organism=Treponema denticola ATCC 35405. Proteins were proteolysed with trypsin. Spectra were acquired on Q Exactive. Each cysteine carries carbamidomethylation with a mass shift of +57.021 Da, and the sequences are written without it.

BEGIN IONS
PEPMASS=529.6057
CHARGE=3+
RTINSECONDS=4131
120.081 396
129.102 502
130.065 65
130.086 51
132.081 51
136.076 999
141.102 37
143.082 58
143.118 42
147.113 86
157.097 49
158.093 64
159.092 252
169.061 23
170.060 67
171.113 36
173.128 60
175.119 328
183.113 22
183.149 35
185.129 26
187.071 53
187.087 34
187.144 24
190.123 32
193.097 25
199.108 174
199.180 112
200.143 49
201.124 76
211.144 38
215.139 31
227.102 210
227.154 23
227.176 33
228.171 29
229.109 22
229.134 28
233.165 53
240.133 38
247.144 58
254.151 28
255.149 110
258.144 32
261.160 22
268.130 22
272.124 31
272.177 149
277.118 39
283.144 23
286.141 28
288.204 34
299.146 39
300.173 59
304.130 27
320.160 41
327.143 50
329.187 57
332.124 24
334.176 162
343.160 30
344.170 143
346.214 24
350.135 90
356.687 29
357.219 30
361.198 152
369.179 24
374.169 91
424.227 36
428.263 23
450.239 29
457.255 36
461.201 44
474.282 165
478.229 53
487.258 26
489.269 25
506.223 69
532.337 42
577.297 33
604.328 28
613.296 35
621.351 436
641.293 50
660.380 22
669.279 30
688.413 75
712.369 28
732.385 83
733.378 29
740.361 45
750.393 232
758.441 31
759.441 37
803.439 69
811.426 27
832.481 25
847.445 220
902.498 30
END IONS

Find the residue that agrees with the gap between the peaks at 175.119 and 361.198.
Taking the difference yields 186.079, in agreement with tryptophan (W), residue mass 186.079.

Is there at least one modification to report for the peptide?
None to report.

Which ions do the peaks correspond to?
y1 +R = 175.119, y2 +W = 361.198, y3 +L = 474.282, y4 +F = 621.351, y5 +E = 750.393, y6 +P = 847.445, y6 2+ = 424.227, b2 +VK = 228.171, b5 +EGY = 577.297, b6 +Y = 740.361, y1-NH3 = 158.093, y2-NH3 = 344.170, y3-NH3 = 457.255, y3-NH3 2+ = 229.134, y4-NH3 = 604.328, y5-H2O = 732.385, b2-NH3 = 211.144, b4-NH3 2+ = 199.108, a6 = 712.369, internal EG-H2O = 169.061, internal EG = 187.071, internal PE = 227.102, internal FL-CO = 233.165, internal KE-H2O = 240.133, internal KE = 258.144, internal FL = 261.160, internal LW-CO = 272.177, internal EF = 277.118, internal LW = 300.173, internal EGY-H2O = 332.124, internal EGY = 350.135, internal PEF = 374.169, internal KEGY = 478.229, internal PEFL = 487.258, immonium F = 120.081, immonium Y = 136.076, immonium W = 159.092

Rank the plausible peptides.
VKEGYYPEFLWR [almost certain, 98%]

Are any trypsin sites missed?
The chain stayed uncut after K2, which makes 1.

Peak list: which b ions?
b2, b5 and b6.

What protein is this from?
Nucleotidyl transferase domain-containing protein (TDE_0603, Q73Q41), residues 294 to 305.

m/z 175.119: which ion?
m/z 175.119: y1, the last residue (R), charge 1+.